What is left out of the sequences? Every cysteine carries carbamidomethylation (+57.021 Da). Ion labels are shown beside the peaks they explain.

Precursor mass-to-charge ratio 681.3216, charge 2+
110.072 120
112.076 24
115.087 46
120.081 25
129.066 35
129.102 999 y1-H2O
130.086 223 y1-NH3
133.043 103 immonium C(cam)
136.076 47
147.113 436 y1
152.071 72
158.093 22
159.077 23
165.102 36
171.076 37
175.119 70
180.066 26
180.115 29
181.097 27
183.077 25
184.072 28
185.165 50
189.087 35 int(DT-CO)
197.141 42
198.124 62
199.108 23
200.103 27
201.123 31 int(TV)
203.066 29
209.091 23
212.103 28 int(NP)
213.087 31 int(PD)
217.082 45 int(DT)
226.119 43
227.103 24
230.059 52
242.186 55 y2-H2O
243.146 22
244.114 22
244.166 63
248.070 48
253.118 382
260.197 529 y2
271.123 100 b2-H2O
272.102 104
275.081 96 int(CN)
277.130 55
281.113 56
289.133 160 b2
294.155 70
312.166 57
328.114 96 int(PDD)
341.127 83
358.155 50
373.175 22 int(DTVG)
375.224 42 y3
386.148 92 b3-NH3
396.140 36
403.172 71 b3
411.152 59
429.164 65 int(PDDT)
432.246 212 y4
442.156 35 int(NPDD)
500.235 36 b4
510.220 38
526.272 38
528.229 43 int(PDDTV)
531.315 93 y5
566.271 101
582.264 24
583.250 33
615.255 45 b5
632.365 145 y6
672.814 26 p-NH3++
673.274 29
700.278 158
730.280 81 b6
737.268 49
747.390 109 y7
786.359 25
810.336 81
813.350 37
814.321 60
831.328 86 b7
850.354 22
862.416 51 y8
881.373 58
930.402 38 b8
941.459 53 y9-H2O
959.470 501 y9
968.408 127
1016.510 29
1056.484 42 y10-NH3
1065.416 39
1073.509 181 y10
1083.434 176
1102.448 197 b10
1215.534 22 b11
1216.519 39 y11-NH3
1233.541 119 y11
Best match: KCNPDDTVGDLK
ID confidence: confident
Calculated mass: 1360.6293 Da
Error: -0.5 ppm
Intensity explained: 62%
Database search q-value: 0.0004
From protein: Ubiquitin-like protein 5 (LOC118262442, A0A2H1VA72)
Location: 17-28
Organism: Spodoptera frugiperda
Observed mass: 1360.629 Da
Peptide ends: one end was not made by the enzyme
Order not shown by the fragments: none

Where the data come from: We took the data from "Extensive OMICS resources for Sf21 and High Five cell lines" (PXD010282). Organisms in this study: Spodoptera frugiperda and Trichoplusia ni. Proteolysis: trypsin. Multiply charged fragments may be listed at their singly charged m/z, since the data were charge-deconvoluted.